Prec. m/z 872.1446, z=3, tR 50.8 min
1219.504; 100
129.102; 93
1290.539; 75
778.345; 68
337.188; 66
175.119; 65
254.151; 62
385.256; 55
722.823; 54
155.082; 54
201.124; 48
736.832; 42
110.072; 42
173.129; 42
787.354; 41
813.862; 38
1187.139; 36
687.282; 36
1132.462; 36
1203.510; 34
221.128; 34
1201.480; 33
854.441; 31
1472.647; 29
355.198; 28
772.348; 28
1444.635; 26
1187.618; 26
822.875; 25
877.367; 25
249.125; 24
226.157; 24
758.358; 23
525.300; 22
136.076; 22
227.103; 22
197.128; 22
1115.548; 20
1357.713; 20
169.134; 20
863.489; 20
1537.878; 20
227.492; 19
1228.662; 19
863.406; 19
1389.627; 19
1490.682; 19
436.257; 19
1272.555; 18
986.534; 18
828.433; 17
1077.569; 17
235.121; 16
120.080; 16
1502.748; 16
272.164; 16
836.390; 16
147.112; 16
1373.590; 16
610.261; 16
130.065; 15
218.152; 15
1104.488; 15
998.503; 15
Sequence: IKGWVNQNHPVLLEDPVLC(cam)AIAK
Confidence: highly likely
Precursor mass error: +0.7 ppm
Explained intensity: 17%
Backbone bonds with an ion: 7 of 22
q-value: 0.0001
Measured neutral mass: 2613.412 Da
Peaks accounted for:
y_1: 147.112
y_2: 218.152
y_8²⁺: 436.257
y_9: 986.534
y_11: 1228.662
y_14: 1537.878
y_21²⁺: 1187.139
b_9: 1077.569
y_1-H2O: 129.102
y_2-NH3: 201.124
Imm-H: 110.072

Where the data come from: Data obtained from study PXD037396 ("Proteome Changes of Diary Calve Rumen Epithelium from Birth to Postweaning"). Taxon: Bos taurus. Sample conditions: strain: Holstein; material: rumen epithelium. The protease used was trypsin. How were the spectra acquired? On Q Exactive HF, using HCD.